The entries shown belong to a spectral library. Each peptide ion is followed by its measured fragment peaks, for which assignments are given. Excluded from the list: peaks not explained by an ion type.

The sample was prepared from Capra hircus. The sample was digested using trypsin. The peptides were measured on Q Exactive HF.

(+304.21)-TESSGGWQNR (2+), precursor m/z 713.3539
'101.072': 15 [Q immonium]; '112.087': 25 [R-NH3 immonium]; '158.092': 25 [y1-NH3]; '159.091': 90 [W immonium]; '175.119': 100 [y1]; '272.136': 27 [y2-NH3]; '289.162': 25 [y2]; '315.145': 12 [WQ internal];
'400.196': 28 [y3-NH3]; '406.256': 24 [b1]; '417.221': 16 [y3]; '507.307': 12 [a2]; '517.289': 13 [b2-H2O]; '535.301': 26 [b2]; '622.334': 17 [b3]; '660.322': 13 [y5];
'704.354': 19 [p-H2O^2]; '717.346': 44 [y6]; '766.390': 16 [b5]; '804.372': 31 [y7]; '805.402': 14 [b6-H2O]; '823.402': 67 [b6]; '873.405': 13 [y8-H2O]; '891.407': 98 [y8];
'1002.435': 24 [y9-H2O]; '1009.481': 13 [b7]; '1020.450': 66 [y9]
Estimated probability: 0.99

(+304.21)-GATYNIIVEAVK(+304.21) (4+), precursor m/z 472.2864
'102.055': 15 [E immonium]; '136.076': 95 [Y immonium]; '213.160': 8 [IV internal]; '275.697': 9 [y2^2]; '305.211': 12 [whole tag]; '362.231': 32 [b1]; '405.273': 14 [a2]; '433.266': 32 [b2];
'451.315': 100 [y1]; '516.305': 26 [b3-H2O]; '534.314': 36 [b3]; '550.382': 18 [y2]; '621.420': 8 [y3]; '669.380': 6 [a4]; '697.385': 14 [b4]; '750.458': 8 [y4];
'793.412': 11 [b5-H2O]; '811.421': 74 [b5]; '849.526': 6 [y5]; '906.485': 7 [b6-H2O]; '924.507': 27 [b6]
Estimated probability: 0.99

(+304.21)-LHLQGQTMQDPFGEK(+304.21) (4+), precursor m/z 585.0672
'101.071': 46 [Q immonium]; '102.055': 8 [E immonium]; '104.053': 43 [M immonium]; '110.071': 35 [H immonium]; '185.092': 11 [DP-CO internal]; '186.086': 9 [QG internal]; '213.087': 7 [DP internal]; '217.134': 51 [PF-CO internal];
'242.149': 7 [LQ internal]; '244.093': 23 [QD internal]; '245.128': 14 [PF internal]; '269.125': 6 [GQT-H2O internal]; '278.180': 43 [b2^2]; '287.135': 7 [GQT internal]; '302.148': 8 [PFG internal]; '305.209': 17 [whole tag];
'334.722': 19 [b3^2]; '375.133': 9 [MQD internal]; '390.299': 7 [a1]; '398.751': 48 [b4^2]; '418.294': 64 [b1]; '427.263': 29 [b5^2]; '441.254': 11 [y5^2]; '451.314': 56 [y1];
'491.291': 72 [b6^2]; '527.356': 19 [a2]; '532.809': 100 [b7-H2O^2]; '541.814': 51 [b7^2]; '555.352': 61 [b2]; '580.354': 15 [y2]; '637.378': 81 [y3]; '640.441': 10 [a3];
'668.436': 33 [b3]; '728.878': 8 [b10^2]; '784.447': 28 [y4]; '796.497': 22 [b4]; '853.514': 11 [b5]; '881.497': 15 [y5]; '981.576': 12 [b6]; '1064.604': 7 [b7-H2O]
Estimated probability: 0.99

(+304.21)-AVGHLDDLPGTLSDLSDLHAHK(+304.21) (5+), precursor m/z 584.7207
'110.071': 45 [H immonium]; '155.082': 9 [PG internal]; '201.124': 5 [LS internal]; '209.102': 4 [HA internal]; '238.119': 14 [PGT-H2O internal]; '251.151': 6 [HL internal]; '256.129': 8 [PGT internal]; '330.208': 5 [y3^2];
'335.201': 24 [b4^2]; '366.178': 4 [HLD internal]; '376.244': 13 [b1]; '391.745': 8 [b5^2]; '398.739': 14 [y4^2]; '449.255': 16 [b6^2]; '451.314': 28 [y1]; '475.316': 11 [b2];
'497.762': 9 [b7-H2O^2]; '506.770': 100 [b7^2]; '532.337': 15 [b3]; '556.309': 12 [y7^2]; '563.314': 25 [b8^2]; '588.370': 21 [y2]; '612.848': 11 [y8^2]; '640.352': 5 [b10^2];
'659.411': 17 [y3]; '669.396': 6 [b4]; '670.369': 6 [y9^2]; '681.865': 5 [b11-H2O^2]; '713.879': 6 [y10^2]; '796.469': 7 [y4]; '1012.541': 6 [b7]; '1125.612': 6 [b8]
Estimated probability: 0.99